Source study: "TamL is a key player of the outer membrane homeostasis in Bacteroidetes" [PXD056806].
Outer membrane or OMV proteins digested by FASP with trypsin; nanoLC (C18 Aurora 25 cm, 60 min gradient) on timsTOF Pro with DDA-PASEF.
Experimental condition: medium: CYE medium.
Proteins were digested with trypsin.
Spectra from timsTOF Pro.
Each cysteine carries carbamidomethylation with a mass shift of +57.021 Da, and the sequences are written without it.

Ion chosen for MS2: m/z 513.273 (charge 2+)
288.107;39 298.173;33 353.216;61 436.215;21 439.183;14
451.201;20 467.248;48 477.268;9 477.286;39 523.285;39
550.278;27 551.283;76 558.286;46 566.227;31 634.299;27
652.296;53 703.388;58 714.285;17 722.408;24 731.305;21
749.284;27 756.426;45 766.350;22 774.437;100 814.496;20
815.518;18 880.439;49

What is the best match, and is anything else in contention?
GGHAQVTDLK (prob. 0.99)

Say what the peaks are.
774.44 -> y(7), 703.39 -> y(6), 756.43 -> y(7)-H2O, 550.28 -> b(6), 634.30 -> b(7)-NH3, 766.35 -> b(8), 451.20 -> b(5)

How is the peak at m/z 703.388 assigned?
mz=703.388; ion=y(6); description=the last 6 residues (QVTDLK), charge 1+

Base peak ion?
Peak at m/z 774.437, assigned y(7): the last 7 residues (AQVTDLK), charge 1+.